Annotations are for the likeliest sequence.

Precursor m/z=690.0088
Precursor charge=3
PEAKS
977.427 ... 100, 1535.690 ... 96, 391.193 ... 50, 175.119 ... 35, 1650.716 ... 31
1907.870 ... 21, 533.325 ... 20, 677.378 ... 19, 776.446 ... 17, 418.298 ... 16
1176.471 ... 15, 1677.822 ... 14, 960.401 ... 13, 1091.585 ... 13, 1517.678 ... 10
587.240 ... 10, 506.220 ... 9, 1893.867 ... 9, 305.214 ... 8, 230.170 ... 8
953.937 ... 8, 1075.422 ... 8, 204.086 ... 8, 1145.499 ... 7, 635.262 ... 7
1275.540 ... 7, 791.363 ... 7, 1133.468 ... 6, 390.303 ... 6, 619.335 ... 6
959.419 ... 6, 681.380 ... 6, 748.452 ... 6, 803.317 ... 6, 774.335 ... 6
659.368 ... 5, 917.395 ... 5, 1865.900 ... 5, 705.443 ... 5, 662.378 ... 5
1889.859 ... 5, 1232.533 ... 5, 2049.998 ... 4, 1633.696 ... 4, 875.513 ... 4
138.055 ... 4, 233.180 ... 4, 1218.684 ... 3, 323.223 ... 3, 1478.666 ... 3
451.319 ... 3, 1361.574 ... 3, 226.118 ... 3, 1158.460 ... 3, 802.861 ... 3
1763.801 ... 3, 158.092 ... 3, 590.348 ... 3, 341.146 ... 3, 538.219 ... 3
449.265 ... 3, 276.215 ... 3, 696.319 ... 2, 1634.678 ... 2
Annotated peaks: 175.119 [y1] | 391.193 [y3] | 506.220 [y4] | 635.262 [y5] | 791.363 [y6] | 977.427 [y8] | 696.319 [y12(2+)] | 1478.666 [y13] | 1535.690 [y14] | 1650.716 [y15] | 418.298 [b1] | 533.325 [b2] | 590.348 [b3] | 677.378 [b4] | 776.446 [b5] | 875.513 [b6] | 1091.585 [b8] | 1677.822 [b13] | 158.092 [y1-NH3] | 774.335 [y6-NH3] | 959.419 [y8-H2O] | 960.401 [y8-NH3] | 1075.422 [y9-NH3] | 538.219 [y9-NH3(2+)] | 1176.471 [y10-NH3] | 1275.540 [y11-NH3] | 1517.678 [y14-H2O] | 1633.696 [y15-NH3] | 659.368 [b4-H2O] | 390.303 [a1] | 748.452 [a5] | 305.214 [tag ion]
Potential peptides:
* [TMTpro]-LN[Deamidated]GSVVTDGEREDSER (99%)
Mods: a TMTpro tag on the N-terminus and deamidation on N2; Chemical formula: C77[13C]7H139N23[15N]2O35; Theoretical neutral mass: 2067.0041 Da; Bond coverage: 12 of 15; Source protein: Tubulin-specific chaperone cofactor E-like protein (Tbcel, Q8C5W3); Species: Mus musculus

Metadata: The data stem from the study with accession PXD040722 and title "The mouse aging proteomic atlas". Sample species: Mus musculus. Conditions of this sample: strain: C57BL/6J; genotype: wild type; mixed in run: ages 6, 15, 24 and 30 months. Proteins were proteolysed with trypsin. The instrument used was Orbitrap Fusion Lumos.